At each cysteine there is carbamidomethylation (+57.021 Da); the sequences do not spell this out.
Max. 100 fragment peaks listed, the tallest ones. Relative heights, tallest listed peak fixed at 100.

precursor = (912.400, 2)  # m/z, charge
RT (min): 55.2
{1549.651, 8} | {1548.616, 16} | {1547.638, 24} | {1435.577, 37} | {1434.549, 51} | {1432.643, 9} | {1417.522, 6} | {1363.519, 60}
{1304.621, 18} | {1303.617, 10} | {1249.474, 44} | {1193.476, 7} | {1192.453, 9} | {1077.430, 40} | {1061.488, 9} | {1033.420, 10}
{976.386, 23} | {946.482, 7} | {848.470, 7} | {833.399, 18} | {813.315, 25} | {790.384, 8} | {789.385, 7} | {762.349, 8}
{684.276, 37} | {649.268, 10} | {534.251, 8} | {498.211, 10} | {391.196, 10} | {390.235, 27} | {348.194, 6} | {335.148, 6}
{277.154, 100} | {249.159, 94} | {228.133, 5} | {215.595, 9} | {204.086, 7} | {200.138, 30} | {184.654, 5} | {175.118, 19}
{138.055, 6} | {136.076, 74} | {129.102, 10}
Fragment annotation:
* 175.118 = y1 +R
* 335.148 = y2 +C
* 498.211 = y3 +Y
* 684.276 = y5 +GE
* 813.315 = y6 +E
* 976.386 = y7 +Y
* 1077.430 = y8 +T
* 1192.453 = y9 +D
* 1249.474 = y10 +G
* 1363.519 = y11 +N
* 1434.549 = y12 +A
* 1547.638 = y13 +L
* 277.154 = b2 +YL
* 390.235 = b3 +L
* 1417.522 = y12-17
* 249.159 = a2
* 136.076 = imm(Y)
Likeliest peptide: YLLANGDTYEGEYCR (high)
Share of listed intensity explained: 69% | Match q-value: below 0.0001 | Source protein: Radial spoke head 1 homolog (100119363, A0A7M7G3Y4) | Location: 40-54 | Protein's organism: Nasonia vitripennis | Neutral mass: 1822.785 Da | Order taken from the database: Y1-L2, G11-E12
Further peaks fit a co-eluting peptide: NLYENQDLAIDEETR, 2+, precursor 911.93. Ions: b2 228.133, b3 391.196, y4 534.251, y7 833.399, y8 946.482, b9 1061.488, y12 1432.643

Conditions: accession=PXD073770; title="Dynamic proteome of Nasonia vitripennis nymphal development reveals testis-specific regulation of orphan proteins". Source organism: Nasonia vitripennis. enzyme=trypsin. Data acquired on Q Exactive HF.